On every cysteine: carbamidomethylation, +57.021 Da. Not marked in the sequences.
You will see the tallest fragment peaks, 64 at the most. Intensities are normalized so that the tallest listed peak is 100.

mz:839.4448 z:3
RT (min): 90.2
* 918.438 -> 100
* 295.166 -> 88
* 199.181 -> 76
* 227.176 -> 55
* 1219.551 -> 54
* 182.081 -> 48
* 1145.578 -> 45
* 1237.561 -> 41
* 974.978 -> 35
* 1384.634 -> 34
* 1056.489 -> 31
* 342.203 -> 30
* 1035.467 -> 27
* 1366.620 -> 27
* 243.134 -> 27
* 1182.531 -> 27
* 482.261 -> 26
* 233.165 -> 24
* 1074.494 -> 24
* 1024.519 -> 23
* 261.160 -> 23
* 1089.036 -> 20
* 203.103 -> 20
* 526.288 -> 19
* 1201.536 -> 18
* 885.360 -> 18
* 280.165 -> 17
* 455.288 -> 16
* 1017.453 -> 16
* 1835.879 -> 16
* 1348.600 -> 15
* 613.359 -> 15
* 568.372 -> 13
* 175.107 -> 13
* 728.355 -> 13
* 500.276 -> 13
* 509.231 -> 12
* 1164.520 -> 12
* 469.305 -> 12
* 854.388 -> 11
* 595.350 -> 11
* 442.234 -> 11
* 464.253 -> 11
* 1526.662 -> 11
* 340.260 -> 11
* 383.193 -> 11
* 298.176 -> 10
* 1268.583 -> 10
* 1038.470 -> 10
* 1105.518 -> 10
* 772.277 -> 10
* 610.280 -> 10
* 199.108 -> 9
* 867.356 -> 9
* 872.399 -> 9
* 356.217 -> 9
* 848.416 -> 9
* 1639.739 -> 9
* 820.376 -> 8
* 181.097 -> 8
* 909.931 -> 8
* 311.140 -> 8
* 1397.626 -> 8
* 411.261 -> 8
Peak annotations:
mz,ion
199.181,a2
227.176,b2
340.260,b3
342.203,internal-LEV
356.217,internal-ILE
455.288,internal-ILEV
469.305,b4
568.372,b5
820.376,y13 2+
848.416,y7
909.931,y15-NH3 2+
918.438,y15 2+
974.978,y16 2+
1024.519,y17 2+
1089.036,y18 2+
1105.518,y9
1145.578,y19 2+
1268.583,y10
1397.626,y11
1526.662,y12
1639.739,y13
1835.879,y15
Proposed peptide: IILEVLPVLEEYQESDDVEKR (prob. 0.99)
Monoisotopic mass: 2515.3058 Da | Precursor error: +2.7 ppm | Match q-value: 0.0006 | Taxon: Pristionchus pacificus

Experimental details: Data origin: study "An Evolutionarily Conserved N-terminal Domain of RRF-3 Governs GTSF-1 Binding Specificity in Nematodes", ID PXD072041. The study covers Caenorhabditis briggsae and Pristionchus pacificus. Experimental condition: material: whole animals (gravid adults); genotype: wild type; treatment: IgG control (rabbit IgG); time: adult; extract: immunoprecipitation. Digestion of the proteins employed trypsin. Acquisition details: instrument Q Exactive Plus, fragmentation HCD.